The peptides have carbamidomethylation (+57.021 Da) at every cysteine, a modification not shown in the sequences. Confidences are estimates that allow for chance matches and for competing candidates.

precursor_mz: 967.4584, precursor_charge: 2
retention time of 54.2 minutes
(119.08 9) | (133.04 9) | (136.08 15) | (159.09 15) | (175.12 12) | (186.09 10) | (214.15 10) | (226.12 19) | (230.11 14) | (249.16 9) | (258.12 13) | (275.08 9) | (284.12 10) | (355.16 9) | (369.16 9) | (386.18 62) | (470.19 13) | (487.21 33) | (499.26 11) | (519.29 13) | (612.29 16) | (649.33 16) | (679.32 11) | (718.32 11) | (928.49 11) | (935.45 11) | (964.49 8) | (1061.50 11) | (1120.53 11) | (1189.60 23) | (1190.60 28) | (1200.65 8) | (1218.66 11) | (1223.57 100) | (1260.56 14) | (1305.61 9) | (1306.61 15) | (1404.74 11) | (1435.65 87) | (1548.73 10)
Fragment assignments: immonium Y 136.08; immonium W 159.09; y1 175.12; b2 258.12; int. PGE 284.12; b3-NH3 369.16; b3 386.18; b4 499.26; y10^2 612.29; y5 649.33; y12^2 718.32; y10 1223.57; y12 1435.65; y13 1548.73
Rank 1: WAQLPDPGEQYPTFER (fairly confident, 90%)
Elemental formula: C89H124N22O27; Theoretical neutral mass: 1932.9006 Da; Intensity explained: 53%; Order not fixed by the main ion series: W1-A2, P5-D6, P7-Y11, P12-E15

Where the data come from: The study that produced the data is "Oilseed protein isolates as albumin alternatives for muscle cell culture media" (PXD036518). Alkaline extraction (pH 12.5), acid precipitation (pH 4.5), resolubilization at pH 7.2, 3 kDa ultrafiltration; DTT/IAA, S-trap trypsin digestion; nanoLC C18 100-min gradient, Orbitrap Exploris 480 DDA. Sample details: organism: Brassica napus; material: rapeseed protein isolate; extract: alkaline extraction, acid precipitation, soluble at pH 7.2, ultrafiltration 3 kDa. For digestion, trypsin was used. Data were collected with HCD fragmentation on Orbitrap Exploris 480.